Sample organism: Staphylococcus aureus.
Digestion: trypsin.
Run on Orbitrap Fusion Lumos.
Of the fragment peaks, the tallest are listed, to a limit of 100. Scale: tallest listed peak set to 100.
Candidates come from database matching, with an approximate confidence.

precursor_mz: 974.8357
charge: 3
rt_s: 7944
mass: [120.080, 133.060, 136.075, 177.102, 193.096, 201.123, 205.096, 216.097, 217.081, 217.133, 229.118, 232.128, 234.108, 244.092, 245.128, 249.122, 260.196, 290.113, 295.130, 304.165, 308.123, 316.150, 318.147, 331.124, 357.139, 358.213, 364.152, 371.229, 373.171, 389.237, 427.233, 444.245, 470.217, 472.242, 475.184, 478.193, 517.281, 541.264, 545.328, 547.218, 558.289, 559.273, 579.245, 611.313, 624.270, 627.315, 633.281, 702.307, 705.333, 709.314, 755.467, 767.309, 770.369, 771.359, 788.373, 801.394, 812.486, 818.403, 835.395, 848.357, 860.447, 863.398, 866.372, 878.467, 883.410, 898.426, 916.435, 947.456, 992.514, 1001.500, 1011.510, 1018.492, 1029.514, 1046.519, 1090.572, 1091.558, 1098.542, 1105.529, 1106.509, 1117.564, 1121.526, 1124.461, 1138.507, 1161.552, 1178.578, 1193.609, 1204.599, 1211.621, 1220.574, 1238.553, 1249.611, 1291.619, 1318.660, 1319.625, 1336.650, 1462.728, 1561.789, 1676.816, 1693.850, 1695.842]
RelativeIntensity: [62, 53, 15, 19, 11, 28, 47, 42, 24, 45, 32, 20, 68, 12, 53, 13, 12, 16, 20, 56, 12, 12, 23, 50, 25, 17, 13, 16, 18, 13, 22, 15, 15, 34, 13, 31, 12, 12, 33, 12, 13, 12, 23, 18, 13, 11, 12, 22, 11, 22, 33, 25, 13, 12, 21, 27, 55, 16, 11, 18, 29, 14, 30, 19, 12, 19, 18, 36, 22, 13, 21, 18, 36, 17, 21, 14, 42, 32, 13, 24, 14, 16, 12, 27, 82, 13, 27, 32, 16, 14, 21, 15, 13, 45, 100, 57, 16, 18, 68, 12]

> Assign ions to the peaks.
133.060  y1+
232.128  y2+
611.313  y5+
878.467  y8+
992.514  y9+
1178.578  y11+
1249.611  y12+
1336.650  y13+
1693.850  y16+
229.118  b2+
316.150  b3+
373.171  b4+
472.242  b5+
559.273  b6+
788.373  b8+
916.435  b9+
1029.514  b10+
1161.552  y11-NH3+
1319.625  y13-NH3+
1676.816  y16-NH3+
541.264  b6-H2O+
770.369  b8-H2O+
898.426  b9-H2O+
1011.510  b10-H2O+
1098.542  b11-H2O+
1211.621  b12-H2O+
201.123  a2+
444.245  a5+
216.097  internal-SAG
358.213  internal-LPF
120.080  F immonium

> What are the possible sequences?
DLSGVSQTQISLPFISAGENGPLHLEVN
Confidence: near certain, 99%

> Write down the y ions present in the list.
y1, y2, y5, y8, y9, y11, y12, y13 and y16.

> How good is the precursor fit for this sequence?
Theoretical m/z = 974.8330, thus error = +2.8 ppm.

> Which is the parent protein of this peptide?
Chaperone protein DnaK (dnaK, P45554), residues 242 to 269 (shared; other genes: 2).

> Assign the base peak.
Ion: y13+. m/z: 1336.650. Corresponds to the last 13 residues (SAGENGPLHLEVN), charge 1+.